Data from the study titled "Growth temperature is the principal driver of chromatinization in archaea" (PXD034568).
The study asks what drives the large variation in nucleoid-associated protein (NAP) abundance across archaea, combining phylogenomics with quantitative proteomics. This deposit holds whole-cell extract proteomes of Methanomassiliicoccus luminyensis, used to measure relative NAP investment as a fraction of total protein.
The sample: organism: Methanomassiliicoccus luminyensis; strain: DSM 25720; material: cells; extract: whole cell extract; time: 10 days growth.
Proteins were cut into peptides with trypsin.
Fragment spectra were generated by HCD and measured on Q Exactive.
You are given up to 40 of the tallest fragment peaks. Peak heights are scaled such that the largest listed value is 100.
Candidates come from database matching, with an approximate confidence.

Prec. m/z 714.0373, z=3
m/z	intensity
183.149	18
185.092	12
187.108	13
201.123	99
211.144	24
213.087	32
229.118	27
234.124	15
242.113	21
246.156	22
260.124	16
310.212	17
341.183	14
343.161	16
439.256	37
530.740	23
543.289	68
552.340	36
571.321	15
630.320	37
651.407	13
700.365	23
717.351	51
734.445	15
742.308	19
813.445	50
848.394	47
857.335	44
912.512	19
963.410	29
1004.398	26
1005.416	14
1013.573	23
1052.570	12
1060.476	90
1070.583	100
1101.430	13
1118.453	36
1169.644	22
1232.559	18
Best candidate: SGIPLVEIVTAPDMSSPAEAR
Match confidence: 0.90
Other contenders: -
Mods: none; Explained intensity: 39%; Bonds covered: 7 of 20; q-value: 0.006
Peak annotations:
m/z 246.156: y2 +AR
m/z 543.289: y5 +PAE
m/z 630.320: y6 +S
m/z 717.351: y7 +S
m/z 848.394: y8 +M
m/z 1060.476: y10 +PD
m/z 530.740: y10²⁺
m/z 1232.559: y12 +TA
m/z 310.212: internal-PLV
m/z 343.161: internal-SSPA
m/z 439.256: internal-PLVE
m/z 552.340: internal-PLVEI
m/z 651.407: internal-PLVEIV